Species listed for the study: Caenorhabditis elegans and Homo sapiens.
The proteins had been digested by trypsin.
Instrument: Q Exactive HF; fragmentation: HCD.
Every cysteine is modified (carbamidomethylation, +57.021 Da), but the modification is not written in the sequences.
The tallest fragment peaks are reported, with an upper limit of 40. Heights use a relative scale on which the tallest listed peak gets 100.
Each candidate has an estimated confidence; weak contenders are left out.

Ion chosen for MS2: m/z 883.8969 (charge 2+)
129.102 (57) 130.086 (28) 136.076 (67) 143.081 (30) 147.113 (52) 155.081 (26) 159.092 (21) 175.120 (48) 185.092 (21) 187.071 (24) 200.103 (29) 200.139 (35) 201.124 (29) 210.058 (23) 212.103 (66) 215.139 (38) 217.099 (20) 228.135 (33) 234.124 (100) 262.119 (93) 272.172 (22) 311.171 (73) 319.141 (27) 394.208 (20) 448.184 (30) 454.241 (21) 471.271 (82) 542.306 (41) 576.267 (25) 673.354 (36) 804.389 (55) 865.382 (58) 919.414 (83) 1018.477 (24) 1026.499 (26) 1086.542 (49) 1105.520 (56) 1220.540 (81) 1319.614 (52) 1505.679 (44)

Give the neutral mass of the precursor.
Take the m/z, subtract 1.00728, multiply what remains by 2, and you get 1765.779 Da.

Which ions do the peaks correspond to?
143.081 → internal AA
155.081 → internal PG
175.120 → y1
187.071 → internal GE
200.103 → internal GAA
234.124 → a2
262.119 → b2
319.141 → b3
448.184 → b4
454.241 → y5-NH3
471.271 → y5
542.306 → y6
673.354 → y7
804.389 → y8
919.414 → y9
1018.477 → y10
1105.520 → y11
1220.540 → y12
1319.614 → y13
1505.679 → y15

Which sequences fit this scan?
NFGEVDSVDMMAPGAAR - confident, 99%

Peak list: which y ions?
y1, y5, y6, y7, y8, y9, y10, y11, y12, y13 and y15.

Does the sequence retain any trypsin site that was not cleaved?
None present.

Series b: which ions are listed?
b2, b3 and b4.

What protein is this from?
RRM domain-containing protein (sup-46, Q9XVS2, Caenorhabditis elegans), residues 407 to 423.